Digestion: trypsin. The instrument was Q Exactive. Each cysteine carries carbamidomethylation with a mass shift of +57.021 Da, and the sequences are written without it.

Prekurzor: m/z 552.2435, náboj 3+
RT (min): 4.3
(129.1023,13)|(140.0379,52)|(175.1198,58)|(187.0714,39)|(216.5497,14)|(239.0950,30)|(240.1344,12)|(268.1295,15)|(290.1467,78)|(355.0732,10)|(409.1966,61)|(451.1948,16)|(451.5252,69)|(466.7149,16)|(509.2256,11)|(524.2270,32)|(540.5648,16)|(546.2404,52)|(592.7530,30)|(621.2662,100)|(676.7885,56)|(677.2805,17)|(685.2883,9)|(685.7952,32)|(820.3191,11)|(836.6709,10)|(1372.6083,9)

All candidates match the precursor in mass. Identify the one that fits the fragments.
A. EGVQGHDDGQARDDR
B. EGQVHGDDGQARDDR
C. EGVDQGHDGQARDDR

Option A.

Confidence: 99%
Assigned peaks: 175.1198 = y1; 290.1467 = y2; 409.1966 = y7^2; 466.7149 = y8^2; 524.2270 = y9^2; 592.7530 = y10^2; 621.2662 = y11^2; 685.2883 = y12^2; 509.2256 = y14^3; 187.0714 = b2; 676.7885 = y12-17^2; 268.1295 = b3-18; 820.3191 = b8-18; 546.2404 = precursor-18^3